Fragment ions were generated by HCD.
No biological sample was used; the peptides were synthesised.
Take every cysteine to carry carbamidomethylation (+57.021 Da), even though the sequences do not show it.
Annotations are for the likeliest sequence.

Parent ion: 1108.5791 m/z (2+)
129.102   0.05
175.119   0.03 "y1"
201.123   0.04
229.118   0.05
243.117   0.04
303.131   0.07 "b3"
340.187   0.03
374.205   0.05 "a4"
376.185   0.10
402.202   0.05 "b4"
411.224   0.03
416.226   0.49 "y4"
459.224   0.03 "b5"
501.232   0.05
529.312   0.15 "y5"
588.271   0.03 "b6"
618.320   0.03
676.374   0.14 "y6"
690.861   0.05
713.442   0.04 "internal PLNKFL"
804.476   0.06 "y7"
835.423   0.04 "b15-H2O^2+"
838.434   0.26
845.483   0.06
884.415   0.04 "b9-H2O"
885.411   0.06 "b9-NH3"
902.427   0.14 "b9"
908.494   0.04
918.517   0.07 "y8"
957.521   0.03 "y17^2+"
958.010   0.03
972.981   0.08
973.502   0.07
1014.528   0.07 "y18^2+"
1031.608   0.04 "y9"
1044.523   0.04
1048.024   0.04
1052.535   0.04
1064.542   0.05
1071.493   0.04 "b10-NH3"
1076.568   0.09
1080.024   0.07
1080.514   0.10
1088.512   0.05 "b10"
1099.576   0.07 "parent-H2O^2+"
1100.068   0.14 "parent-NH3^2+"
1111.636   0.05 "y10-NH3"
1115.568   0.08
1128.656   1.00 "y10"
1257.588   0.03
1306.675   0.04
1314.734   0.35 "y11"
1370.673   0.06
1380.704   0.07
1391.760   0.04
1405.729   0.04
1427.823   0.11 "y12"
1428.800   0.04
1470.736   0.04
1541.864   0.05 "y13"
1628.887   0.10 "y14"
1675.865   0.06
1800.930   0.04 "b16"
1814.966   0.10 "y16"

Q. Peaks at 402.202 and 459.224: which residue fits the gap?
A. A residue mass of 57.021, that of glycine (G), matches the observed gap of 57.022.

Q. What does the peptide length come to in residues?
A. Residue count: 20.

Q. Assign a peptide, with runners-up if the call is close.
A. TSNVGESNLWPLNKFLPGSR (99%)